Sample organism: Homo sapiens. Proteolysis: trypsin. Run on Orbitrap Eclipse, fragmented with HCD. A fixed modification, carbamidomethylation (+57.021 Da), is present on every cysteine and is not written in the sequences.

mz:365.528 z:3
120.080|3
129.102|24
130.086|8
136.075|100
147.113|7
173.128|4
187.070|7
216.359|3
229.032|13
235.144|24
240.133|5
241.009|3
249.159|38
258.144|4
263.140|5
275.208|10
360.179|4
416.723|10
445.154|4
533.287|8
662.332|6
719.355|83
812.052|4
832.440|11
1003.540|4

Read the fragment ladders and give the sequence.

The precursor, m/z 365.528 with charge state 3+, has neutral mass 1093.562 Da.

y series, C-terminal end first, starting from the mass of water plus a proton (19.018):
y1 147.113: +128.095 = K
y2 275.208: +128.095 = K
y4 533.287: +258.079 = a mass that would fit E + E
y5 662.332: +129.045 = E
y6 719.355: +57.023 = G
y7 832.440: +113.085 = L/I
Step from the final y ion to the whole peptide (MH+): 262.13 = possibly V + Y

Sequence with mass gaps: [gap 262.13]LGE[gap 258.079]KK. Each L may be isoleucine.

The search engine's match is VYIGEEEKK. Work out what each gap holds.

VY accounts for the 262.13 gap (calc. 262.132).
EE accounts for the 258.079 gap (calc. 258.085).
Whole peptide: calculated 1093.566 Da, measured 1093.562.

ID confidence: 99%
Peaks accounted for: 129.102 (y1-H2O), 130.086 (y1-NH3), 136.075 (imm. Y), 147.113 (y1), 187.070 (GE internal), 235.144 (a2), 258.144 (y4-H2O++), 263.140 (b2), 275.208 (y2), 360.179 (y6++), 416.723 (y7++), 445.154 (GEEE internal), 533.287 (y4), 662.332 (y5), 719.355 (y6), 832.440 (y7)